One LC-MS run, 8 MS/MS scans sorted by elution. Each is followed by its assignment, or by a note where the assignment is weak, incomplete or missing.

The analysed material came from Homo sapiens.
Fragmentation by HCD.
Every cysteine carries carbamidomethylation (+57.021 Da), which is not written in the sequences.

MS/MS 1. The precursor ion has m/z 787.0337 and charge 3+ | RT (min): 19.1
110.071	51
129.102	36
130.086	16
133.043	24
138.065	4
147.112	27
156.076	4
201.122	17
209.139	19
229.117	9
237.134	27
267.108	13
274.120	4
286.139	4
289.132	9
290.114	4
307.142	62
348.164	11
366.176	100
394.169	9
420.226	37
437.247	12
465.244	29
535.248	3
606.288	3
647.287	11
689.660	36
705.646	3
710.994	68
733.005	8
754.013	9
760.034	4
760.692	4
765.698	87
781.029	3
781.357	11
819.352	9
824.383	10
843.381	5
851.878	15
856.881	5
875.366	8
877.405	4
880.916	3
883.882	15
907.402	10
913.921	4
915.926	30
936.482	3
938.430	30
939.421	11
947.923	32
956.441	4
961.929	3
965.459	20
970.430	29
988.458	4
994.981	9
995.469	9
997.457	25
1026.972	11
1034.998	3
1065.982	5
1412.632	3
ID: VEHVKEECDRLGPGM(+15.99)ADICK
Certainty: very strong
Lower-ranked matches: n/a
Labelled peaks:
110.071	51 [immonium H]
129.102	36 [y1-H2O]
130.086	16 [y1-NH3]
133.043	24 [immonium C(cam)]
138.065	4 [?]
147.112	27 [y1]
156.076	4 [?]
201.122	17 [a2]
209.139	19 [HV-CO internal]
229.117	9 [b2]
237.134	27 [HV internal]
267.108	13 [EH internal]
274.120	4 [IC internal]
286.139	4 [?]
289.132	9 [y2-H2O]
290.114	4 [y2-NH3]
307.142	62 [y2]
348.164	11 [b3-H2O]
366.176	100 [b3]
394.169	9 [?]
420.226	37 [y3]
437.247	12 [a4]
465.244	29 [b4]
535.248	3 [y4]
606.288	3 [y5]
647.287	11 [?]
689.660	36 [?]
705.646	3 [?]
710.994	68 [y18^3]
733.005	8 [?]
754.013	9 [?]
760.034	4 [?]
760.692	4 [?]
765.698	87 [precursor-CH4SO^3]
781.029	3 [precursor-H2O^3]
781.357	11 [precursor-NH3^3]
819.352	9 [y14^2]
824.383	10 [?]
843.381	5 [?]
851.878	15 [y15-CH4SO^2]
856.881	5 [?]
875.366	8 [y15-NH3^2]
877.405	4 [b15^2]
880.916	3 [?]
883.882	15 [y15^2]
907.402	10 [y8]
913.921	4 [?]
915.926	30 [y16-CH4SO^2]
936.482	3 [?]
938.430	30 [?]
939.421	11 [?]
947.923	32 [y16^2]
956.441	4 [?]
961.929	3 [?]
965.459	20 [y17-CH4SO^2]
970.430	29 [b17^2]
988.458	4 [y17-H2O^2]
994.981	9 [?]
995.469	9 [?]
997.457	25 [y17^2]
1026.972	11 [b18^2]
1034.998	3 [?]
1065.982	5 [y18^2]
1412.632	3 [?]

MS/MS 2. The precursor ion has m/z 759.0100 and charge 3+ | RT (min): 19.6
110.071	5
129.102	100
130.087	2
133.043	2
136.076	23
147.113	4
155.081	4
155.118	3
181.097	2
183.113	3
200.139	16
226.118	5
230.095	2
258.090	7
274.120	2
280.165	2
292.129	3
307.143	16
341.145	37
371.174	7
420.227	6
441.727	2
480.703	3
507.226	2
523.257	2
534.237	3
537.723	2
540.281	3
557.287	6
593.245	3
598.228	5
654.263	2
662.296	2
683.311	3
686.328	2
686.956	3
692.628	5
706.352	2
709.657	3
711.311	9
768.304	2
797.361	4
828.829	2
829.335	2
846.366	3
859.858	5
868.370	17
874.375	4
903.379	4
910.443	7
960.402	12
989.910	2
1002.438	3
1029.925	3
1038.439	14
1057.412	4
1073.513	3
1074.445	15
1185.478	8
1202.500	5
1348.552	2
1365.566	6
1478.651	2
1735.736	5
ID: AKPGADPCLYQNGGCEHICK
Certainty: very strong
Lower-ranked matches: n/a
Labelled peaks:
110.071	5 [immonium H]
129.102	100 [y1-H2O]
130.087	2 [y1-NH3]
133.043	2 [immonium C(cam)]
136.076	23 [immonium Y]
147.113	4 [y1]
155.081	4 [PG internal]
155.118	3 [?]
181.097	2 [?]
183.113	3 [b2-NH3]
200.139	16 [b2]
226.118	5 [PGA internal]
230.095	2 [PC-CO internal]
258.090	7 [PC internal]
274.120	2 [CL internal]
280.165	2 [b3-NH3]
292.129	3 [YQ internal]
307.143	16 [y2]
341.145	37 [PGAD internal]
371.174	7 [PCL internal]
420.227	6 [y3]
441.727	2 [?]
480.703	3 [y8^2]
507.226	2 [?]
523.257	2 [?]
534.237	3 [PCLY internal]
537.723	2 [y9^2]
540.281	3 [b6]
557.287	6 [y4]
593.245	3 [y10-NH3^2]
598.228	5 [PGADPC internal]
654.263	2 [?]
662.296	2 [PCLYQ internal]
683.311	3 [?]
686.328	2 [y5]
686.956	3 [?]
692.628	5 [y18^3]
706.352	2 [?]
709.657	3 [?]
711.311	9 [?]
768.304	2 [?]
797.361	4 [b8]
828.829	2 [?]
829.335	2 [y6-NH3]
846.366	3 [y6]
859.858	5 [b16^2]
868.370	17 [y14^2]
874.375	4 [?]
903.379	4 [y7]
910.443	7 [b9]
960.402	12 [y8]
989.910	2 [y17^2]
1002.438	3 [?]
1029.925	3 [y18-NH3^2]
1038.439	14 [y18^2]
1057.412	4 [y9-NH3]
1073.513	3 [b10]
1074.445	15 [y9]
1185.478	8 [y10-NH3]
1202.500	5 [y10]
1348.552	2 [?]
1365.566	6 [y11]
1478.651	2 [y12]
1735.736	5 [y14]

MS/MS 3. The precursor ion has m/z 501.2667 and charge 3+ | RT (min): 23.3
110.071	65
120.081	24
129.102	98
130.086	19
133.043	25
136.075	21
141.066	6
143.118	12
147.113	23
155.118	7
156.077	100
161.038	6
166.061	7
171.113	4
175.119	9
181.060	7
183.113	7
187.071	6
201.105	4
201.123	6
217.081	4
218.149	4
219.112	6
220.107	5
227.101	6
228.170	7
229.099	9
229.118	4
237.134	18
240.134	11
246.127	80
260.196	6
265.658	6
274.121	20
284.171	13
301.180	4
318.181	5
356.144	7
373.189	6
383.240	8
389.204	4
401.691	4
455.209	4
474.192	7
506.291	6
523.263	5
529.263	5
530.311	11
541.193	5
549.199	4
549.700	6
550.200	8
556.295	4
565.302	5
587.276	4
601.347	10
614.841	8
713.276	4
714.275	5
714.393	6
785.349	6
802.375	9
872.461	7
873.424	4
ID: CLVEKGDVAFVKH
Certainty: very strong
Lower-ranked matches: n/a
Labelled peaks:
110.071	65 [immonium H]
120.081	24 [immonium F]
129.102	98 [?]
130.086	19 [?]
133.043	25 [a1]
136.075	21 [?]
141.066	6 [?]
143.118	12 [VA-CO internal]
147.113	23 [?]
155.118	7 [?]
156.077	100 [y1]
161.038	6 [?]
166.061	7 [?]
171.113	4 [VA internal]
175.119	9 [?]
181.060	7 [?]
183.113	7 [?]
187.071	6 [?]
201.105	4 [?]
201.123	6 [VE-CO internal]
217.081	4 [?]
218.149	4 [?]
219.112	6 [AF internal]
220.107	5 [?]
227.101	6 [?]
228.170	7 [VK internal]
229.099	9 [?]
229.118	4 [VE internal]
237.134	18 [?]
240.134	11 [?]
246.127	80 [a2]
260.196	6 [?]
265.658	6 [y4^2]
274.121	20 [b2]
284.171	13 [y2]
301.180	4 [y5^2]
318.181	5 [VAF internal]
356.144	7 [?]
373.189	6 [b3]
383.240	8 [y3]
389.204	4 [?]
401.691	4 [b7^2]
455.209	4 [?]
474.192	7 [?]
506.291	6 [?]
523.263	5 [?]
529.263	5 [?]
530.311	11 [y4]
541.193	5 [?]
549.199	4 [?]
549.700	6 [?]
550.200	8 [?]
556.295	4 [y10-H2O^2]
565.302	5 [y10^2]
587.276	4 [?]
601.347	10 [y5]
614.841	8 [y11^2]
713.276	4 [?]
714.275	5 [?]
714.393	6 [?]
785.349	6 [b7-NH3]
802.375	9 [b7]
872.461	7 [y8]
873.424	4 [?]

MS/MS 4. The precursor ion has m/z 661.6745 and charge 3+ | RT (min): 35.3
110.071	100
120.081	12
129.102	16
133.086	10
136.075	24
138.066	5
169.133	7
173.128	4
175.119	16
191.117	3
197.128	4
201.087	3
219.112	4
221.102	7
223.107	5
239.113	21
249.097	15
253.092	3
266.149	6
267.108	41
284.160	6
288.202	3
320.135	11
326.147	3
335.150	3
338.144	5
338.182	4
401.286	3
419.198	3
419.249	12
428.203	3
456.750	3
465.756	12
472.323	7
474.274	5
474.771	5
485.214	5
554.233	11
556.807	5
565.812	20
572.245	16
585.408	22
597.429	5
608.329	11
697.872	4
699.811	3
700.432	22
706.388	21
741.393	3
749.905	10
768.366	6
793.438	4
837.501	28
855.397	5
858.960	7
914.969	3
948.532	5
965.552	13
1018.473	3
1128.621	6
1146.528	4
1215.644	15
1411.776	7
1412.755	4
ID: HEAFSPVSYQHDLALLR
Certainty: very strong
Lower-ranked matches: n/a
Labelled peaks:
110.071	100 [immonium H]
120.081	12 [immonium F]
129.102	16 [?]
133.086	10 [?]
136.075	24 [immonium Y]
138.066	5 [?]
169.133	7 [PV-CO internal]
173.128	4 [?]
175.119	16 [y1]
191.117	3 [AF-CO internal]
197.128	4 [PV internal]
201.087	3 [EA internal]
219.112	4 [AF internal]
221.102	7 [?]
223.107	5 [?]
239.113	21 [a2]
249.097	15 [b2-H2O]
253.092	3 [HD internal]
266.149	6 [SPV-H2O internal]
267.108	41 [b2]
284.160	6 [SPV internal]
288.202	3 [y2]
320.135	11 [b3-H2O]
326.147	3 [b6-H2O^2]
335.150	3 [b6^2]
338.144	5 [b3]
338.182	4 [?]
401.286	3 [y3]
419.198	3 [b8-H2O^2]
419.249	12 [y7^2]
428.203	3 [b8^2]
456.750	3 [?]
465.756	12 [?]
472.323	7 [y4]
474.274	5 [y8-H2O^2]
474.771	5 [y8-NH3^2]
485.214	5 [b4]
554.233	11 [b5-H2O]
556.807	5 [?]
565.812	20 [?]
572.245	16 [b5]
585.408	22 [y5]
597.429	5 [?]
608.329	11 [y10^2]
697.872	4 [y12-NH3^2]
699.811	3 [b12^2]
700.432	22 [y6]
706.388	21 [y12^2]
741.393	3 [y13-NH3^2]
749.905	10 [y13^2]
768.366	6 [b7]
793.438	4 [?]
837.501	28 [y7]
855.397	5 [b8]
858.960	7 [y15^2]
914.969	3 [y16-NH3^2]
948.532	5 [y8-NH3]
965.552	13 [y8]
1018.473	3 [b9]
1128.621	6 [y9]
1146.528	4 [b10]
1215.644	15 [y10]
1411.776	7 [y12]
1412.755	4 [?]

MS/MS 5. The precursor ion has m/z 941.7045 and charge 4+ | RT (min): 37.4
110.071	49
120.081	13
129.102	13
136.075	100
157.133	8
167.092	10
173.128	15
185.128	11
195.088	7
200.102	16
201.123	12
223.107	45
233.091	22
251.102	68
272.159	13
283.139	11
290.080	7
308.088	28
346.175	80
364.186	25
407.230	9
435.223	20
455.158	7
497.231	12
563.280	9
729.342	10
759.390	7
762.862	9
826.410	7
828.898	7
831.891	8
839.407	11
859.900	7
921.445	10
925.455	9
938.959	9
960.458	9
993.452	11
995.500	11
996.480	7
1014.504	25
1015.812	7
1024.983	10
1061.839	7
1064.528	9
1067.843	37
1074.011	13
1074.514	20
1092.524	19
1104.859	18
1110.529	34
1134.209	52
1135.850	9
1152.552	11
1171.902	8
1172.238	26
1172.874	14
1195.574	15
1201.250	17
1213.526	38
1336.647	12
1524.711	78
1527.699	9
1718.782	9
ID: YSIAQCGGRVPGQSGVVESIGHPTLPYRDNLFCE
Certainty: strong
Lower-ranked matches: n/a
Labelled peaks:
110.071	49 [immonium H]
120.081	13 [immonium F]
129.102	13 [?]
136.075	100 [immonium Y]
157.133	8 [IA-CO internal]
167.092	10 [GH-CO internal]
173.128	15 [SI-CO internal]
185.128	11 [IA internal]
195.088	7 [GH internal]
200.102	16 [AQ internal]
201.123	12 [SI internal]
223.107	45 [a2]
233.091	22 [b2-H2O]
251.102	68 [b2]
272.159	13 [SIA internal]
283.139	11 [PGQ internal]
290.080	7 [y2-H2O]
308.088	28 [y2]
346.175	80 [b3-H2O]
364.186	25 [b3]
407.230	9 [a4]
435.223	20 [b4]
455.158	7 [y3]
497.231	12 [b9^2]
563.280	9 [b5]
729.342	10 [?]
759.390	7 [?]
762.862	9 [y12^2]
826.410	7 [?]
828.898	7 [?]
831.891	8 [?]
839.407	11 [?]
859.900	7 [y14^2]
921.445	10 [?]
925.455	9 [?]
938.959	9 [?]
960.458	9 [?]
993.452	11 [b9]
995.500	11 [y27^3]
996.480	7 [?]
1014.504	25 [y28^3]
1015.812	7 [?]
1024.983	10 [?]
1061.839	7 [?]
1064.528	9 [a10]
1067.843	37 [y29^3]
1074.011	13 [y18^2]
1074.514	20 [b10-H2O]
1092.524	19 [b10]
1104.859	18 [?]
1110.529	34 [y30^3]
1134.209	52 [y31^3]
1135.850	9 [?]
1152.552	11 [?]
1171.902	8 [y32^3]
1172.238	26 [y32^3 isotope]
1172.874	14 [?]
1195.574	15 [y21^2]
1201.250	17 [?]
1213.526	38 [y9]
1336.647	12 [y24^2]
1524.711	78 [y12]
1527.699	9 [?]
1718.782	9 [y14]

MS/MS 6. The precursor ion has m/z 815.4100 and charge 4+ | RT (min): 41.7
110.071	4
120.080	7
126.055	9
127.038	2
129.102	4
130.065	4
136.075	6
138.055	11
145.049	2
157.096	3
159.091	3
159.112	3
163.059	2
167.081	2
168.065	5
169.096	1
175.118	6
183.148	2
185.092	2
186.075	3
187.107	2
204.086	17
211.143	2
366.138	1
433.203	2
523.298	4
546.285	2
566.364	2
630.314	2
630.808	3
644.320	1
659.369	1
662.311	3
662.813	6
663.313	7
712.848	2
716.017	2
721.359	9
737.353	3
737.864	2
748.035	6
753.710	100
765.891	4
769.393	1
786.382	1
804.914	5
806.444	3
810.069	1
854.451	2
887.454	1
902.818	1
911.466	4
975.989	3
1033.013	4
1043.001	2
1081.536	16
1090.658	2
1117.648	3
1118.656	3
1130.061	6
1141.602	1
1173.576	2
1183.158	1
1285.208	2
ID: (+43.01)-PKGFGGVQVSPPNENVAIHNPFRPWWER
Certainty: strong
Lower-ranked matches: n/a
Labelled peaks:
110.071	4 [immonium H]
120.080	7 [immonium F]
126.055	9 [?]
127.038	2 [?]
129.102	4 [GV-CO internal]
130.065	4 [?]
136.075	6 [?]
138.055	11 [?]
145.049	2 [?]
157.096	3 [GV internal]
159.091	3 [immonium W]
159.112	3 [VS-CO internal]
163.059	2 [?]
167.081	2 [SP-H2O internal]
168.065	5 [?]
169.096	1 [VS-H2O internal]
175.118	6 [y1]
183.148	2 [?]
185.092	2 [SP internal]
186.075	3 [?]
187.107	2 [VS internal]
204.086	17 [?]
211.143	2 [?]
366.138	1 [?]
433.203	2 [?]
523.298	4 [?]
546.285	2 [?]
566.364	2 [?]
630.314	2 [?]
630.808	3 [?]
644.320	1 [y9^2]
659.369	1 [?]
662.311	3 [?]
662.813	6 [?]
663.313	7 [?]
712.848	2 [y10^2]
716.017	2 [?]
721.359	9 [y17^3]
737.353	3 [?]
737.864	2 [?]
748.035	6 [?]
753.710	100 [y18^3]
765.891	4 [?]
769.393	1 [y11^2]
786.382	1 [?]
804.914	5 [y12^2]
806.444	3 [?]
810.069	1 [?]
854.451	2 [y13^2]
887.454	1 [?]
902.818	1 [?]
911.466	4 [y14^2]
975.989	3 [y15^2]
1033.013	4 [y16^2]
1043.001	2 [?]
1081.536	16 [y17^2]
1090.658	2 [?]
1117.648	3 [?]
1118.656	3 [?]
1130.061	6 [y18^2]
1141.602	1 [?]
1173.576	2 [?]
1183.158	1 [?]
1285.208	2 [?]

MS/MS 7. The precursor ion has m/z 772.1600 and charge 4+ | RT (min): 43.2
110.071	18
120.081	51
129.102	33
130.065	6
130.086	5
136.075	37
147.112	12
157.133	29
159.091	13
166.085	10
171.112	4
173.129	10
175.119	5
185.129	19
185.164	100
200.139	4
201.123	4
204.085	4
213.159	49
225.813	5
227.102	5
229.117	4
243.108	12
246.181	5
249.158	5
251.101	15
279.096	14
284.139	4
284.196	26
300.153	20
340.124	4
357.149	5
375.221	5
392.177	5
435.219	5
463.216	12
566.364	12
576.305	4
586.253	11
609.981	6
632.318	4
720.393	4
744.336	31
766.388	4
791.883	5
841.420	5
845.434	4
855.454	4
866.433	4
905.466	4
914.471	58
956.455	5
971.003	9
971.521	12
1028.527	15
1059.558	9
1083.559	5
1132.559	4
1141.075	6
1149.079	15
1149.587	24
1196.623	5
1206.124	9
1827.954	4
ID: LVAIDYINQNLPWGYKHTLNQIDEVK isolated at M+1
Certainty: weak
Lower-ranked matches: LVAIDYINQN(+0.98)LPWGYKHTLNQIDEVK - very weak
Labelled peaks, assuming the first:
110.071	18 [immonium H]
120.081	51 [?]
129.102	33 [y1-H2O]
130.065	6 [?]
130.086	5 [y1-NH3]
136.075	37 [immonium Y]
147.112	12 [y1]
157.133	29 [AI-CO internal]
159.091	13 [immonium W]
166.085	10 [?]
171.112	4 [VA internal]
173.129	10 [?]
175.119	5 [?]
185.129	19 [AI internal]
185.164	100 [a2]
200.139	4 [?]
201.123	4 [ID-CO internal]
204.085	4 [?]
213.159	49 [b2]
225.813	5 [?]
227.102	5 [?]
229.117	4 [ID internal]
243.108	12 [NQ internal]
246.181	5 [y2]
249.158	5 [?]
251.101	15 [DY-CO internal]
279.096	14 [DY internal]
284.139	4 [PW internal]
284.196	26 [b3]
300.153	20 [AID internal]
340.124	4 [?]
357.149	5 [NQN internal]
375.221	5 [y3]
392.177	5 [?]
435.219	5 [?]
463.216	12 [AIDY internal]
566.364	12 [?]
576.305	4 [?]
586.253	11 [?]
609.981	6 [y15^3]
632.318	4 [PWGYK internal]
720.393	4 [?]
744.336	31 [?]
766.388	4 [y19^3]
791.883	5 [?]
841.420	5 [?]
845.434	4 [y7]
855.454	4 [?]
866.433	4 [?]
905.466	4 [y15-H2O^2]
914.471	58 [y15^2]
956.455	5 [?]
971.003	9 [y16^2]
971.521	12 [?]
1028.527	15 [?]
1059.558	9 [y9]
1083.559	5 [y18-NH3^2]
1132.559	4 [?]
1141.075	6 [?]
1149.079	15 [y19^2]
1149.587	24 [y19^2 isotope]
1196.623	5 [y10]
1206.124	9 [?]
1827.954	4 [y15]

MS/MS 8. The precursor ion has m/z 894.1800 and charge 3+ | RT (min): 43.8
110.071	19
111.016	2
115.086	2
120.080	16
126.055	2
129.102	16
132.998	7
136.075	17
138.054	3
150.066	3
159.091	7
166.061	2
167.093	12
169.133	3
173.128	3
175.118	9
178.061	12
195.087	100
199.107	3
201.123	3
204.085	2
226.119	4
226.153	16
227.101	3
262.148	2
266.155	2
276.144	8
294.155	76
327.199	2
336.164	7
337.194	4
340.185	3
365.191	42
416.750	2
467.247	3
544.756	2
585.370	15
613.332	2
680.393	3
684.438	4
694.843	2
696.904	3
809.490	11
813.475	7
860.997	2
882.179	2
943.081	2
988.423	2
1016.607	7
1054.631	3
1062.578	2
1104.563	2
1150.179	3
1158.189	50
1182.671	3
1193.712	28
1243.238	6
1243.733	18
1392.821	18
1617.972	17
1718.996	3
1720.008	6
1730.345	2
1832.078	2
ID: GHVAPSVSLLTPKPLQQLEVPLISR isolated at M+1
Certainty: strong
Lower-ranked matches: n/a
Labelled peaks:
110.071	19 [immonium H]
111.016	2 [?]
115.086	2 [?]
120.080	16 [?]
126.055	2 [?]
129.102	16 [?]
132.998	7 [?]
136.075	17 [?]
138.054	3 [?]
150.066	3 [?]
159.091	7 [?]
166.061	2 [?]
167.093	12 [a2]
169.133	3 [?]
173.128	3 [SL-CO internal]
175.118	9 [y1]
178.061	12 [?]
195.087	100 [b2]
199.107	3 [TP internal]
201.123	3 [SL internal]
204.085	2 [?]
226.119	4 [?]
226.153	16 [PK internal]
227.101	3 [?]
262.148	2 [y2]
266.155	2 [?]
276.144	8 [b3-H2O]
294.155	76 [b3]
327.199	2 [TPK internal]
336.164	7 [?]
337.194	4 [a4]
340.185	3 [?]
365.191	42 [b4]
416.750	2 [?]
467.247	3 [?]
544.756	2 [?]
585.370	15 [y5]
613.332	2 [?]
680.393	3 [?]
684.438	4 [y6]
694.843	2 [?]
696.904	3 [y12^2]
809.490	11 [y14^2]
813.475	7 [y7]
860.997	2 [?]
882.179	2 [?]
943.081	2 [?]
988.423	2 [?]
1016.607	7 [y18^2]
1054.631	3 [y9]
1062.578	2 [b11]
1104.563	2 [?]
1150.179	3 [?]
1158.189	50 [y21^2]
1182.671	3 [y10]
1193.712	28 [y22^2]
1243.238	6 [y23^2]
1243.733	18 [y23^2 isotope]
1392.821	18 [y12]
1617.972	17 [y14]
1718.996	3 [y15]
1720.008	6 [y15 isotope]
1730.345	2 [?]
1832.078	2 [y16]